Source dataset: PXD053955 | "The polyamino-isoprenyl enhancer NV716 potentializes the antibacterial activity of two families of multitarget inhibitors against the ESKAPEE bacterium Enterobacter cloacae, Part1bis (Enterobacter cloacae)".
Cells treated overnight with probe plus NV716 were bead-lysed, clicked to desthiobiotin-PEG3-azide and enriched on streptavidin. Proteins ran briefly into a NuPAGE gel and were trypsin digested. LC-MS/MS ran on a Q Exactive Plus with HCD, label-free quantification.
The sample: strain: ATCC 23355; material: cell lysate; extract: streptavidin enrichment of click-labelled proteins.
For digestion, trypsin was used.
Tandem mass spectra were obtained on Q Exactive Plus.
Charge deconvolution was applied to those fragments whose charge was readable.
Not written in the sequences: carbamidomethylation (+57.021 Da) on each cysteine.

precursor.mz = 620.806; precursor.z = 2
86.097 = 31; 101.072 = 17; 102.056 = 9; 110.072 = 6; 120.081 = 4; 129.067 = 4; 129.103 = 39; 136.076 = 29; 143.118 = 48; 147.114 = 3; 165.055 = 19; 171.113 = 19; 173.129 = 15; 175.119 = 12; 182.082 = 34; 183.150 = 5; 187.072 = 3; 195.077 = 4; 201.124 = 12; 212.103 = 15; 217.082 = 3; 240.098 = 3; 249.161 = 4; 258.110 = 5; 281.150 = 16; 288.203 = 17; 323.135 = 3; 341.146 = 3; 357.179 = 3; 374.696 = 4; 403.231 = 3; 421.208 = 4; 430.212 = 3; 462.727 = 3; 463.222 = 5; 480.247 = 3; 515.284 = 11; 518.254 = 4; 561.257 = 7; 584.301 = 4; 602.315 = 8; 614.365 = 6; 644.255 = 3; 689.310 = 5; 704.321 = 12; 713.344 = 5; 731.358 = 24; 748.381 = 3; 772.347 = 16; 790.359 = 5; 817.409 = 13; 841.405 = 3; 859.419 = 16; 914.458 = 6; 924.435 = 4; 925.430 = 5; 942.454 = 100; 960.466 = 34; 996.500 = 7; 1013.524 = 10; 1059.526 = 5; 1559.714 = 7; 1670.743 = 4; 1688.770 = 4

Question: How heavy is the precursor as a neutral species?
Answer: (m/z − 1.00728) × 2 = 1239.597 Da.

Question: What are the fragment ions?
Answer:
- y_1 +Y, 182.082
- y_2 +V, 281.150
- b_2 +GL, 171.113
- b_5 +KDT, 515.284
- b_6 +S, 602.315
- b_7 +E, 731.358
- b_8 +Q, 859.419
- b_8++, 430.212
- b_9 +T, 960.466
- b_10 +V, 1059.526
- b_6-H2O, 584.301
- b_7-H2O, 713.344
- b_7-H2O++, 357.179
- b_8-H2O, 841.405
- b_8-H2O++, 421.208
- b_9-H2O, 942.454
- a_2, 143.118
- internal-TV-CO, 173.129
- internal-TV, 201.124
- internal-DT, 217.082
- internal-EQ-H2O, 240.098
- internal-EQ, 258.110
- immonium L/I, 86.097
- immonium Q, 101.072
- immonium E, 102.056
- immonium Y, 136.076

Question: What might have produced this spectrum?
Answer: GLKDTSEQTVY
Estimated probability: 0.99

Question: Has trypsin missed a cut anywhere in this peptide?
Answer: 1 missed: after K3.

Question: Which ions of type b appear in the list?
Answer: b2, b5, b6, b7, b8, b9 and b10.